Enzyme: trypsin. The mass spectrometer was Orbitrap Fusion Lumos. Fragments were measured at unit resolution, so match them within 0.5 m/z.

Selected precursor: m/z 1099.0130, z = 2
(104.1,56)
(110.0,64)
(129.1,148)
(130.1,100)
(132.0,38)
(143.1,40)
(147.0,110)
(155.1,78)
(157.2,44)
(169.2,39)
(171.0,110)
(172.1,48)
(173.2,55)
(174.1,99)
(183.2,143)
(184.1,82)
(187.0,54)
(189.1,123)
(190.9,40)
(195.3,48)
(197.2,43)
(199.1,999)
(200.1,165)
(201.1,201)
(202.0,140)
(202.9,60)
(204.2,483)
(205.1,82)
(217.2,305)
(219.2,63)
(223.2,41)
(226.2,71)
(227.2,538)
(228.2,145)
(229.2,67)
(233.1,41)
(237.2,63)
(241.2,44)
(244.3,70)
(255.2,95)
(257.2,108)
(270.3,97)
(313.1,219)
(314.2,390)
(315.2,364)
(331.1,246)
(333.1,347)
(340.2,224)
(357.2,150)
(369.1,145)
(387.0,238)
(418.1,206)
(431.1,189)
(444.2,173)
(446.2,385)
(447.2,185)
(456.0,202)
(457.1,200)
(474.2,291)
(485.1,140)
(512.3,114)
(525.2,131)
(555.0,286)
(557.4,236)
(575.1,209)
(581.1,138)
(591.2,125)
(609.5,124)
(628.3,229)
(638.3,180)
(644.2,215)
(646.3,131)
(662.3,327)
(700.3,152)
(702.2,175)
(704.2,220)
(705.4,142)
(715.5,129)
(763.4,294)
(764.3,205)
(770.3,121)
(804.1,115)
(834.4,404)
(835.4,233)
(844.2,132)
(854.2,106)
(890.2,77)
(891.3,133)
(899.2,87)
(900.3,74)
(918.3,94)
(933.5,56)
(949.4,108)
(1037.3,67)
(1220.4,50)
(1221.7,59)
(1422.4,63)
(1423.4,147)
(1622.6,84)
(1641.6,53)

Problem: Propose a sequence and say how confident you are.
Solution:
1. IISENSMDSAISDATSELEGK (confidence 0.99)

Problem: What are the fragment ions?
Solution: 147.0 -> y1, 204.2 -> y2, 333.1 -> y3, 446.2 -> y4, 575.1 -> y5, 662.3 -> y6, 763.4 -> y7, 834.4 -> y8, 949.4 -> y9, 227.2 -> b2, 314.2 -> b3, 557.4 -> b5, 644.2 -> b6, 890.2 -> b8, 1622.6 -> b16, 129.1 -> y1-H2O, 187.0 -> y2-NH3, 933.5 -> y18-H2O^2, 199.1 -> a2, 104.1 -> Imm-M, 835.4 -> y8 M+1

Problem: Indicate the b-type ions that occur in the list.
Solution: b2, b3, b5, b6, b8 and b16.

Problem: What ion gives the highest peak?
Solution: The m/z 199.1 peak is a2, meaning the first 2 residues (II), charge 1+, minus CO.

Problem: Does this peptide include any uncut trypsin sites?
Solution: None present.

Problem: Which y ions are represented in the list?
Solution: y1, y2, y3, y4, y5, y6, y7, y8 and y9.